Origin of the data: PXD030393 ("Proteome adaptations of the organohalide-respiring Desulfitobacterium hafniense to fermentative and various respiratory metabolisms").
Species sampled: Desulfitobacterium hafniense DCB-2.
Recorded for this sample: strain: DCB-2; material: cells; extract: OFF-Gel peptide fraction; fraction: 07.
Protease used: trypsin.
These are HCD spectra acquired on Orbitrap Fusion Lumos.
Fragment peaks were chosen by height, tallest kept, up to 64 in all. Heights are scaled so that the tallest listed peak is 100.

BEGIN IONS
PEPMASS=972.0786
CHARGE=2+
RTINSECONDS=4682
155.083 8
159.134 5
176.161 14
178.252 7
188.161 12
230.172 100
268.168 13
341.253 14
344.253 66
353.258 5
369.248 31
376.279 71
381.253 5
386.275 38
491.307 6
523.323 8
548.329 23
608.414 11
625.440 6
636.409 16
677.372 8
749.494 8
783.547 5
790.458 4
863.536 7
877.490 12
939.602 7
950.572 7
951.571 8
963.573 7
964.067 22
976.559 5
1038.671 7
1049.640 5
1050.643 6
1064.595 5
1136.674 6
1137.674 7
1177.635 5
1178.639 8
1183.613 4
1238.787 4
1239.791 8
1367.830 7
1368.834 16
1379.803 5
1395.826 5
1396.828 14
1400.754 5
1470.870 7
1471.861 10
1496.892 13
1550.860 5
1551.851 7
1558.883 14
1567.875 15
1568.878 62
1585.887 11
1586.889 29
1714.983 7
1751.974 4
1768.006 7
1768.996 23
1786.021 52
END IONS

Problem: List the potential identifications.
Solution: [TMT6plex]-RPGLINSVSLEGDK[TMT6plex]
ID confidence: very strong
Next best: none found

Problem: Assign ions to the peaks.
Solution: whole tag 230.172, int. PGL 268.168, y1 376.279, int. PGLI 381.253, b1 386.275, y2 491.307, b3-NH3 523.323, y3 548.329, b4-NH3 636.409, y4 677.372, b5-NH3 749.494, y5 790.458, b6-NH3 863.536, y6 877.490, b7-NH3 950.572, b7-NH3 isotope 951.571, prec-NH3^2+ 963.573, y7 976.559, b8-NH3 1049.640, b8-NH3 isotope 1050.643, b9-NH3 1136.674, b9-NH3 isotope 1137.674, y9 1177.635, a11 1367.830, b11 1395.826, b13-NH3 1550.860, b13-NH3 isotope 1551.851, b13 1567.875

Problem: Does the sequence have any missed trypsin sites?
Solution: None present.

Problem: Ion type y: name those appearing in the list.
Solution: y1, y2, y3, y4, y5, y6, y7 and y9.